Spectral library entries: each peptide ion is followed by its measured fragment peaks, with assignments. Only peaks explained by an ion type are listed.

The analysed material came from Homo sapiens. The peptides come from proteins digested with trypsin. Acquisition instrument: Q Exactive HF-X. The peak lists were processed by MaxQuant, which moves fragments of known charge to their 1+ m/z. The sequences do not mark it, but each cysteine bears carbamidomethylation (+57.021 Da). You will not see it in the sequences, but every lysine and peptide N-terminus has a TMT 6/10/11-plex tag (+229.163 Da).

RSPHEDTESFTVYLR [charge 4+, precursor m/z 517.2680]
102.055 / 15.1 (imm(E))
110.072 / 74.3 (imm(H))
120.081 / 100.0 (imm(F))
136.076 / 31.5 (imm(Y))
158.093 / 7.5 (y(1)-NH3)
175.120 / 45.6 (y(1))
230.171 / 53.7 (intact tag)
263.140 / 6.1 (internal VY)
271.178 / 6.9 (y(2)-NH3)
288.204 / 9.1 (y(2))
418.734 / 5.3 (b(5)++)
451.268 / 50.8 (y(3))
550.337 / 33.3 (y(4))
651.385 / 32.1 (y(5))
707.416 / 9.9 (b(4))
934.463 / 10.4 (b(6)-NH3)
951.488 / 85.1 (b(6))
1034.526 / 25.1 (b(7)-H2O)
1052.535 / 17.4 (b(7))
1153.584 / 19.1 (a(8))
1163.567 / 8.9 (b(8)-H2O)
1181.579 / 61.5 (b(8))
1250.600 / 53.9 (b(9)-H2O)
1268.612 / 19.9 (b(9))
Assignment confidence: 99%